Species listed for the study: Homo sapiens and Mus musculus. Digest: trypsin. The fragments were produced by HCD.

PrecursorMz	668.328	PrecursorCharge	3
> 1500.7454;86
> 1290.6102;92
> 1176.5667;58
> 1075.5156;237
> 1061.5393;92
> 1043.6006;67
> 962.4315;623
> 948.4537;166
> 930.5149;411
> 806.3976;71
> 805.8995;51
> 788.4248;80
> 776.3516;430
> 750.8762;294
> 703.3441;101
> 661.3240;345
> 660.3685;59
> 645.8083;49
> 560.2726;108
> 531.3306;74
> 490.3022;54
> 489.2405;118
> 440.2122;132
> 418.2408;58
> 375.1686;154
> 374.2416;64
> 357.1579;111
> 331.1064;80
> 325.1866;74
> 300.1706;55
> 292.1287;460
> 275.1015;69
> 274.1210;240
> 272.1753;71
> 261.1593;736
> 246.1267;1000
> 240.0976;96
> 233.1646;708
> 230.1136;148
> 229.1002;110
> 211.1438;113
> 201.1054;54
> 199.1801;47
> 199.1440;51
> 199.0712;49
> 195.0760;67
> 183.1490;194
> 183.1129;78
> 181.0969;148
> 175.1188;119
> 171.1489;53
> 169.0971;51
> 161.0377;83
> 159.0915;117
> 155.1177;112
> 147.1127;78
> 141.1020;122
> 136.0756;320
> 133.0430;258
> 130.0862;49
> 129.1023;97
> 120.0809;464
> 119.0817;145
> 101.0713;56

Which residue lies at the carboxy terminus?
Residue: lysine (K).

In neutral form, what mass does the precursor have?
2001.962 Da, where the mass equals 3 times (m/z − 1.00728).

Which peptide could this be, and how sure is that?
1) C[Carbamidomethyl]LTQPLNDLC[Carbamidomethyl]QELRDK (99%)

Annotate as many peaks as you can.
{"imm Q": 101.07, "y(1)-H2O": 129.10, "y(1)-NH3": 130.09, "a(1)": 133.04, "y(1)": 147.11, "a(2)": 246.13, "b(2)": 274.12, "internal-PLN": 325.19, "b(3)-H2O": 357.16, "b(3)": 375.17, "y(3)": 418.24, "internal-PLND": 440.21, "y(10)++": 645.81, "y(5)": 660.37, "y(12)++": 750.88, "y(6)": 788.42, "y(13)-H2O++": 805.90, "y(13)-NH3++": 806.40, "y(7)": 948.45, "y(8)": 1061.54, "y(9)": 1176.57, "y(10)": 1290.61, "y(12)": 1500.75}

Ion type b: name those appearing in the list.
b2 and b3.

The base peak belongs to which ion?
The ion at m/z 246.1267 is a(2), corresponding to the first 2 residues (CL), charge 1+, minus CO.

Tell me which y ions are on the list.
y1, y3, y5, y6, y7, y8, y9, y10 and y12.

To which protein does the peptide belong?
Retinoic acid early-inducible protein 1-epsilon (Raet1e, Q9CZQ6, Mus musculus), residues 88 to 103.